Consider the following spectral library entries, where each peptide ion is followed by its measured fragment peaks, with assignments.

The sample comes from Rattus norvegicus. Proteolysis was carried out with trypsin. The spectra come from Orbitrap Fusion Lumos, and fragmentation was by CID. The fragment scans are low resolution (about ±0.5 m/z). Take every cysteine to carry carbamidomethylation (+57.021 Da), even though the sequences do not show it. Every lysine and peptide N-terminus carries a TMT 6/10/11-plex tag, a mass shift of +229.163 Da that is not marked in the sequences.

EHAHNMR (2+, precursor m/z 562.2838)
174.93(5.4)
230.22(12.9)
289.15(5.6) [y2-17]
306.24(3.3) [y2]
320.55(4.9)
338.15(4.1)
359.19(35.0) [b1]
383.24(4.8) [y6^2]
403.09(4.9) [y3-17]
409.79(23.3) [b5^2]
437.22(9.8)
448.03(9.8)
461.18(12.2)
463.88(3.9)
468.01(6.4)
469.84(4.4)
475.20(16.0) [b6^2]
483.76(18.5)
485.35(3.8)
493.72(3.8)
496.27(15.2) [b2]
498.57(6.1)
503.24(5.2)
505.62(4.6)
508.87(5.6)
510.41(3.6)
517.17(5.7)
517.95(3.8)
518.76(5.6)
523.55(30.5)
525.81(15.8)
526.93(7.9)
529.23(3.6)
532.14(20.4)
535.50(4.2)
539.25(7.2)
539.97(11.1)
541.55(8.9)
543.92(95.4)
544.66(41.4)
545.51(12.0)
553.50(100.0) [parent-18^2]
556.09(10.2)
557.14(5.7)
567.28(20.8) [b3]
579.95(11.7)
628.19(9.2) [y5]
655.80(3.7)
676.23(4.7)
704.21(8.4) [b4]
721.33(6.3)
765.33(53.4) [y6]
766.45(3.6) [y6 iso1]
818.38(19.7) [b5]
894.47(16.8)
906.43(5.1)
921.39(4.6)
931.58(9.4)
948.42(7.2)
949.46(18.6) [b6]
950.14(4.4)
965.33(36.4)
966.39(39.7)
967.55(19.5)
Assignment confidence: 98%